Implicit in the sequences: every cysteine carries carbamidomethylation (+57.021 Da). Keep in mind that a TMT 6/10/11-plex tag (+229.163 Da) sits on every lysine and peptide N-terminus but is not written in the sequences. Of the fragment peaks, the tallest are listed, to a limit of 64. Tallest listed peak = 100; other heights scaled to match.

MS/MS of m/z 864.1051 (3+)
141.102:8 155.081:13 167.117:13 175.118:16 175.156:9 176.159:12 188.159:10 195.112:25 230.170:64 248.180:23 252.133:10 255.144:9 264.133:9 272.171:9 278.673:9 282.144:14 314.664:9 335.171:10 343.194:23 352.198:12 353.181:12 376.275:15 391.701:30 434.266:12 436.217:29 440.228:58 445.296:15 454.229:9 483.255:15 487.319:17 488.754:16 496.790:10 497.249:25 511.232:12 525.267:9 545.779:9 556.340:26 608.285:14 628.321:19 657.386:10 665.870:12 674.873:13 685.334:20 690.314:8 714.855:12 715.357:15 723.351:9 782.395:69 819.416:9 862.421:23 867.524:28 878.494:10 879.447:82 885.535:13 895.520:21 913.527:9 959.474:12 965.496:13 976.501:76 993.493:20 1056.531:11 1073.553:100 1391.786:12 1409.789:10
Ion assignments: 175.12 is y1 +R, 272.17 is y2 +P, 628.32 is y5 +PMQ, 314.66 is y5(2+), 782.40 is y7 +PG, 391.70 is y7(2+), 879.45 is y8 +P, 440.23 is y8(2+), 976.50 is y9 +P, 488.75 is y9(2+), 1073.55 is y10 +P, 487.32 is b2 +TR, 993.49 is b6, 497.25 is b6(2+), 545.78 is b7(2+) +P, 255.14 is y2-NH3, 862.42 is y8-NH3, 959.47 is y9-NH3, 1056.53 is y10-NH3, 556.34 is b3-H3PO4, 278.67 is b3-H3PO4(2+), 343.19 is b4-H3PO4(2+), 895.52 is b6-H3PO4, 496.79 is b7-H3PO4(2+), 674.87 is b11-H3PO4(2+), 714.86 is b11-H2O(2+), 965.50 is a6, 155.08 is internal PG, 167.12 is internal PP-CO, 195.11 is internal PP, 252.13 is internal PPG, 264.13 is internal PPS-H2O, 282.14 is internal PPS, 353.18 is internal PPSA, 454.23 is internal PPSAT, 511.23 is internal PGPMQ, 525.27 is internal PPSATA, 608.29 is internal PPGPMQ, 230.17 is tag ion, 715.36 is b11-H2O(2+) isotope
Possible identities: {"TRS[+79.9663]EPLPPSATAPPPPGPMQPR": 0.90, "T[+79.9663]RSEPLPPSATAPPPPGPMQPR": 0.10}
PTMs: phosphorylation on S3
Molecular formula: C108[13C]4H182N30[15N]O35PS
Calculated mass: 2589.2977 Da
Explained intensity: 75%
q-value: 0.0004
From protein: Histone deacetylase 7 (HDAC7, Q8WUI4)
Protein's organism: Homo sapiens
Observed mass: 2589.293 Da

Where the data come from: Sample organism: Homo sapiens. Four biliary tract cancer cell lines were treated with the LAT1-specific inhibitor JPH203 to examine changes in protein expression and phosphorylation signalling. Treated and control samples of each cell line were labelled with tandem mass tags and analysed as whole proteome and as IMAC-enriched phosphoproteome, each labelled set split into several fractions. Peptides were produced with trypsin as the protease. Mass spectrometer used: Q Exactive.